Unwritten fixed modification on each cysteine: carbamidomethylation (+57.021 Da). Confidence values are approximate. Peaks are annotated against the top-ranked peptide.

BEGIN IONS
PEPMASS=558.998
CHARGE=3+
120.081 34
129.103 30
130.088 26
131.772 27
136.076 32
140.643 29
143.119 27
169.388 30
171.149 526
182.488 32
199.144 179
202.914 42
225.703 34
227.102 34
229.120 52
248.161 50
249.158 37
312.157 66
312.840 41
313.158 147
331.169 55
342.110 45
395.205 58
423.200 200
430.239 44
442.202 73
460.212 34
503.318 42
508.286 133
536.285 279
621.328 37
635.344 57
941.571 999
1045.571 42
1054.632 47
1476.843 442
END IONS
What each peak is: 129.103 y1-H2O, 130.088 y1-NH3, 171.149 a2, 199.144 b2, 227.102 int PE, 229.120 int ID, 248.161 y2, 423.200 int GIDH, 503.318 y5, 621.328 b6, 941.571 y9, 1054.632 y10, 1476.843 y14
Match: VVGIDHIPELVALATK [very likely, 90%]
Formula: C77H131N19O22 | Cleavages seen: 5 of 15 | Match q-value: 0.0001 | Protein match: Protein-L-isoaspartate O-methyltransferase (LOC113497253, A0A7E5VWP2) | Organism: Trichoplusia ni | Precursor neutral mass: 1673.972 Da | Stretches of unproven order: G3-H6, P8-V11, A12-A14, T15-K16

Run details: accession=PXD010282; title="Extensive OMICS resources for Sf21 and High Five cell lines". Organisms in this study: Spodoptera frugiperda and Trichoplusia ni. Digestion of the proteins employed trypsin. These are deconvoluted peaks, so an ion of higher charge, the precursor included, can appear at its 1+ m/z.